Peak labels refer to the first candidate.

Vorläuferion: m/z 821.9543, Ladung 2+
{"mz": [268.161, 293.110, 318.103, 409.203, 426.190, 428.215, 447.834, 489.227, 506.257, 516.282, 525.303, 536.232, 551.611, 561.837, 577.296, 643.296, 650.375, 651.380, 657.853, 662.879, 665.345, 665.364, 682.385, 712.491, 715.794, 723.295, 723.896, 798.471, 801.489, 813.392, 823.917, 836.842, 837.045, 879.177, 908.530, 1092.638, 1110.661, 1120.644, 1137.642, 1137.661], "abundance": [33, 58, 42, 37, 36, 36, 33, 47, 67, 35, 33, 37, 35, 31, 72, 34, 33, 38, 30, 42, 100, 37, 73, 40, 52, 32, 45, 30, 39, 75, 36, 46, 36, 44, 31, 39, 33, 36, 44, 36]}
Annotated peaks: y2-NH3 (293.110), y3 (409.203), y4-NH3 (489.227), y4 (506.257), y5 (577.296), b7-NH3 (665.364), b7 (682.385), b12-NH3 (1120.644), b12 (1137.661)
Leading candidate: QLGNLGVLGITAPVQY
ID confidence: leaning

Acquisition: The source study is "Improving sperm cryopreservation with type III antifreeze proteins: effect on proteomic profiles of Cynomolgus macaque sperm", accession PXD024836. Experimental condition: organism: Macaca fascicularis; material: sperm. Enzymatic digestion was performed using trypsin. Data acquired on timsTOF Pro.